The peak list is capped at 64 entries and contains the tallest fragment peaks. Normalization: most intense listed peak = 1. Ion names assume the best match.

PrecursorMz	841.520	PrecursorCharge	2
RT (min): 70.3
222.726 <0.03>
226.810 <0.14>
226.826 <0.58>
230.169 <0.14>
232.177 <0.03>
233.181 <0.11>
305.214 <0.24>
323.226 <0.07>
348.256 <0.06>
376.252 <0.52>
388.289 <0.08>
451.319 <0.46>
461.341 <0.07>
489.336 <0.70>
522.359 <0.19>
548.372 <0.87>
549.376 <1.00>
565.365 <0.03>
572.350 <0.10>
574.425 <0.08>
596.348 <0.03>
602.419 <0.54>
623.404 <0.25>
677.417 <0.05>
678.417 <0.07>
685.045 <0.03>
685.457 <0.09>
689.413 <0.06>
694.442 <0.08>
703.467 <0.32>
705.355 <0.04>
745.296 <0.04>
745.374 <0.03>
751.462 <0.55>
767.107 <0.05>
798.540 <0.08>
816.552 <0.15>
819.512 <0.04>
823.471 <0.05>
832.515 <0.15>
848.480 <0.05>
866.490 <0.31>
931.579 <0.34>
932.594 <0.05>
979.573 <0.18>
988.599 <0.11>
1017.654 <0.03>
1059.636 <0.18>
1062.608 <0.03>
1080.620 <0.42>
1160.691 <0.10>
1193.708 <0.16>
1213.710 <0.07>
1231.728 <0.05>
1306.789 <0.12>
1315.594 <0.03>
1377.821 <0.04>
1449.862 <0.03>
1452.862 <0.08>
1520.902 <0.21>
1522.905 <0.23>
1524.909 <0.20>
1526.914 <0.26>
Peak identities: 451.32 -> y1, 522.36 -> y2, 623.40 -> y3, 694.44 -> y4, 751.46 -> y5, 866.49 -> y6, 979.57 -> y7, 1080.62 -> y8, 1193.71 -> y9, 1306.79 -> y10, 376.25 -> b1, 489.34 -> b2, 602.42 -> b3, 703.47 -> b4, 816.55 -> b5, 931.58 -> b6, 988.60 -> b7, 1059.64 -> b8, 1160.69 -> b9, 1231.73 -> b10, 677.42 -> y4-17, 848.48 -> y6-18, 1062.61 -> y8-18, 685.46 -> b4-18, 798.54 -> b5-18, 1213.71 -> b10-18, 348.26 -> a1, 461.34 -> a2, 574.43 -> a3, 832.52 -> parent-18^2+, 305.21 -> cleaved tag
Call: [TMTpro]-ALITIDGATAK[TMTpro]
Probability: 99%
Other possibilities: none close
Modifications: a TMTpro tag on the N-terminus and a TMTpro tag on K11
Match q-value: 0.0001
Order taken from the database: none

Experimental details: The sample under study is from Bdellovibrio bacteriovorus HD100. The sample: strain: HD100 and K-12 MG1655; material: cell pellet; genotype: wild type; medium: Ca/HEPES buffer. The peptides come from proteins digested with trypsin. Instrument = Orbitrap Fusion Lumos.